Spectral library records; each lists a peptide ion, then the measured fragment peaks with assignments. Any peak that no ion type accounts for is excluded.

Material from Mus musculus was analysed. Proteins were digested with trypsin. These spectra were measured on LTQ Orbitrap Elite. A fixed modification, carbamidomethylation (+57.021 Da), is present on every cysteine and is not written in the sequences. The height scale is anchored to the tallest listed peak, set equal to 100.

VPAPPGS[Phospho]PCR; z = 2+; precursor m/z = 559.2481
141.103|8 PA-CO internal;
169.097|10 PA internal;
169.134|10 a2;
175.119|3 y1;
197.129|17 b2;
250.155|3 b3-H2O;
252.135|2 PPG internal;
266.150|2 PAP internal;
268.166|10 b3;
328.153|4 y6-H3PO4(2+);
365.219|3 b4;
376.679|28 y7-H3PO4(2+);
377.141|8 y6(2+);
425.668|100 y7(2+);
432.203|16 y3;
460.724|3 y9-H3PO4(2+);
461.186|4 y8(2+);
509.713|17 y9(2+);
510.258|11 precursor-H3PO4(2+);
588.314|2 b7-H3PO4;
655.299|19 y6-H3PO4;
656.222|3 y5;
752.352|21 y7-H3PO4;
753.276|17 y6;
823.388|14 y8-H3PO4;
850.328|19 y7;
920.442|3 y9-H3PO4;
921.366|10 y8;
1018.419|2 y9
Match confidence: almost certain, 99%

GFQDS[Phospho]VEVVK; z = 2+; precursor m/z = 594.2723
120.081|42 immonium F;
129.103|20 y1-H2O;
130.086|15 y1-NH3;
147.113|37 y1;
177.103|100 a2;
205.097|17 b2;
244.093|8 QD internal;
246.182|38 y2;
345.250|13 y3;
474.293|14 y4;
483.221|23 y8-H2O(2+);
492.227|21 y8(2+);
516.773|10 y9-H3PO4(2+);
545.282|10 precursor-H3PO4(2+);
573.361|10 y5;
642.384|17 y6-H3PO4;
757.409|50 y7-H3PO4;
844.386|7 b8-H3PO4;
855.388|19 y7;
885.469|11 y8-H3PO4;
965.436|9 y8-H2O;
966.420|21 y8-NH3
Match confidence: almost certain, 99%

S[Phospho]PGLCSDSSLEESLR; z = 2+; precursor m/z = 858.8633
167.082|11 b2-H3PO4;
175.119|20 y1;
224.103|100 b3-H3PO4;
265.059|20 b2;
322.080|15 b3;
633.320|15 y5;
775.357|13 y14(2+);
809.872|65 precursor-H3PO4(2+);
920.469|34 y8;
1122.528|74 y10;
1265.538|14 y11-NH3;
1282.557|78 y11;
1395.646|59 y12;
1452.670|18 y13
Match confidence: almost certain, 99%